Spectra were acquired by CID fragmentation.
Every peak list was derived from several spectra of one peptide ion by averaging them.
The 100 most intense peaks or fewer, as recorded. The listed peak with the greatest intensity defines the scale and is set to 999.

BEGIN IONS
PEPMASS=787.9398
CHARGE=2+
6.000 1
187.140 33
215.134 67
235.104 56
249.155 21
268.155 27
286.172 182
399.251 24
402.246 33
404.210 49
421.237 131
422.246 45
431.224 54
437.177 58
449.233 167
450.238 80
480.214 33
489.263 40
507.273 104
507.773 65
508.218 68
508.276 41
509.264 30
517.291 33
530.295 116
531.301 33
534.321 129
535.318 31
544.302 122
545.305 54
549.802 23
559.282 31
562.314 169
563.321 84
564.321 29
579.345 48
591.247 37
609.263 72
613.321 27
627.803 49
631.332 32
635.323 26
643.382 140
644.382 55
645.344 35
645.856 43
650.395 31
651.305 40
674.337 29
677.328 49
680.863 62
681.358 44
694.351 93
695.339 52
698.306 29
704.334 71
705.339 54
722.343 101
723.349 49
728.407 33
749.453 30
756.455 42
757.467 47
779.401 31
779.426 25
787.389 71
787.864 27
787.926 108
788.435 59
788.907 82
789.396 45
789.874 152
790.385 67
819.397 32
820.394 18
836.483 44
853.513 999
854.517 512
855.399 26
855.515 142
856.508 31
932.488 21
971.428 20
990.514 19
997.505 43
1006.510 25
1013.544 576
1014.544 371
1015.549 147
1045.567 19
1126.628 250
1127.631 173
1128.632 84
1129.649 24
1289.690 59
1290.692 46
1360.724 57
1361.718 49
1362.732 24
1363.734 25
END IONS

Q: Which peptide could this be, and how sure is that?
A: TLAYLC(cam)PIIQNLR 99%

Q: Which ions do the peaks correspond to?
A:
y3+ 402.25
y4+ 530.30
y5+ 643.38
y6+ 756.46
y7+ 853.51
y8+ 1013.54
y8++ 507.27
y9+ 1126.63
y10+ 1289.69
y10++ 645.34
y11+ 1360.72
y11++ 680.86
b2+ 215.13
b3+ 286.17
b4+ 449.23
b5+ 562.31
b6+ 722.34
b7+ 819.40
b8+ 932.49
b9+ 1045.57
y7-NH3+ 836.48
b4-H2O+ 431.22
b5-H2O+ 544.30
b6-H2O+ 704.33
a2+ 187.14
a4+ 421.24
a5+ 534.32
a6+ 694.35
prec-NH3++ 779.43
prec++ 787.93
internal AY 235.10
internal YLC(cam) 437.18
internal AYLC(cam) 508.22
a4+ isotope 422.25
b4+ isotope 450.24
y8++ isotope 507.77
y8++ 2nd isotope 508.28
y4+ isotope 531.30
a5+ isotope 535.32
b5-H2O+ isotope 545.31
b5+ isotope 563.32
b5+ 2nd isotope 564.32
y5+ isotope 644.38
y10++ isotope 645.86
y11++ isotope 681.36
b6-H2O+ isotope 705.34
b6+ isotope 723.35
prec++ isotope 788.44
b7+ isotope 820.39
y7+ isotope 854.52
y7+ 2nd isotope 855.52
y7+ 3rd isotope 856.51
y8+ isotope 1014.54
y8+ 2nd isotope 1015.55
y9+ isotope 1127.63
y9+ 2nd isotope 1128.63
y9+ 3rd isotope 1129.65
y10+ isotope 1290.69
y11+ isotope 1361.72
y11+ 2nd isotope 1362.73
y11+ 3rd isotope 1363.73